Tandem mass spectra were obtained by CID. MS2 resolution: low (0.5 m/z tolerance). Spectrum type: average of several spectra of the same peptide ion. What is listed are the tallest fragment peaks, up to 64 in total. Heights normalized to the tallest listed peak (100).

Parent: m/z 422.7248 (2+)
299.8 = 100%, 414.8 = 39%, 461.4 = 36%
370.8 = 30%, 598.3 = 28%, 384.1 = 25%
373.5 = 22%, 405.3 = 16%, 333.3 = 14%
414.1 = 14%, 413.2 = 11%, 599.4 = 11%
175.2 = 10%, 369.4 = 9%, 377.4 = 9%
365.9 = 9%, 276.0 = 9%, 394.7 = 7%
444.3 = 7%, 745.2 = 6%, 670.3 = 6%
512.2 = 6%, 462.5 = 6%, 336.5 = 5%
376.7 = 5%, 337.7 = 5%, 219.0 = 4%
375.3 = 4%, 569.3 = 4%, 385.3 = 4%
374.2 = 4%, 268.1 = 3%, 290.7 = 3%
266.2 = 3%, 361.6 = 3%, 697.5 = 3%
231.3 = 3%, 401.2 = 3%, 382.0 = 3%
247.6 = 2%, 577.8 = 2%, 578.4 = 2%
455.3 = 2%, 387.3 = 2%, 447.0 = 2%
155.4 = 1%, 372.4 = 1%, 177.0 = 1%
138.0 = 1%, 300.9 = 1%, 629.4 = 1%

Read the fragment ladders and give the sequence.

Precursor (2+) at m/z 422.7248: neutral mass 843.435 Da.

y ladder, starting at 19.018 for water plus a proton, read from the C-terminus:
y1 175.2: +156.2 = R
y2 276.0: +100.8 = T
y3 333.3: +57.3 = G
y4 461.4: +128.1 = K/Q
y5 598.3: +136.9 = H
y6 745.2: +146.9 = F
From the final y ion to the full peptide (MH+): 99.2 = V

b fragments, read from the N-terminus, starting with one proton (1.007):
b ion 384.1: +383.1 = an unassigned stretch
b ion 512.2: +128.1 = K/Q
b ion 569.3: +57.1 = G
b ion 670.3: +101.0 = T
Beyond the last b ion, up to the whole peptide (MH+, less water): 156.1 = R

For the matched peptide, VFHQGTR, the calculated mass is 843.435 Da. Telling K from Q takes more than these masses.

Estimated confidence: 99%
Peak annotations: y1 175.2 | a2 219.0 | y4++ 231.3 | y2 276.0 | y5++ 299.8 | y3 333.3 | y6++ 373.5 | b3 384.1 | b3 13C 385.3 | y4-NH3 444.3 | y4 461.4 | y4 13C 462.5 | b4 512.2 | b5 569.3 | y5 598.3 | y5 13C 599.4 | b6 670.3 | y6 745.2